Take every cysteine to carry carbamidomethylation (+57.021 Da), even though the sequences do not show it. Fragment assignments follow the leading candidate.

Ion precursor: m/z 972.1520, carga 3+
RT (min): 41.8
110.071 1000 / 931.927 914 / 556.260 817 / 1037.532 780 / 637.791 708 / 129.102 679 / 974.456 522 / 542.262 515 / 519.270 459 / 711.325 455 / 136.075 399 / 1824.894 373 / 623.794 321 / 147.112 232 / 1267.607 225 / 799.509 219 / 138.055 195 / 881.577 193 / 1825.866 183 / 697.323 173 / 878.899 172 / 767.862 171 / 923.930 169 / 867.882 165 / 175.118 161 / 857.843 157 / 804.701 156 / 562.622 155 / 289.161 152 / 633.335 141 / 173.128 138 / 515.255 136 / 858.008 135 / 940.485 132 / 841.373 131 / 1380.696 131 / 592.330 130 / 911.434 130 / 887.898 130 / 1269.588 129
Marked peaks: {"imm(H)": 110.071, "imm(Y)": 136.075, "y1": 175.118, "y2": 289.161, "y4": 515.255, "y9++": 519.270, "b9++": 556.260, "b5": 633.335, "b10++": 637.791, "b11++": 711.325, "b12++": 767.862, "y8": 940.485, "b8": 974.456, "y9": 1037.532, "y12": 1380.696}
Top hit: YLRAEPEDHYFLLTEPPLNTPENR [99%]
Modified residues: none | Calculated mass: 2913.4297 Da | Precursor mass error: +1.5 ppm | Explained intensity: 50% | Backbone bonds with an ion: 11 of 23 | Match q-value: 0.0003 | Protein: Actin-related protein 3 (Actr3, Q99JY9) | Location: 100-123 | Organism: Mus musculus | Observed mass: 2913.434 Da

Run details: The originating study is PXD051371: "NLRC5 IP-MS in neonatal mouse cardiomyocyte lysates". Sample source (organism): Mus musculus. Proteins were subjected to digestion with trypsin. MS2 spectra: HCD, acquired on Q Exactive HF.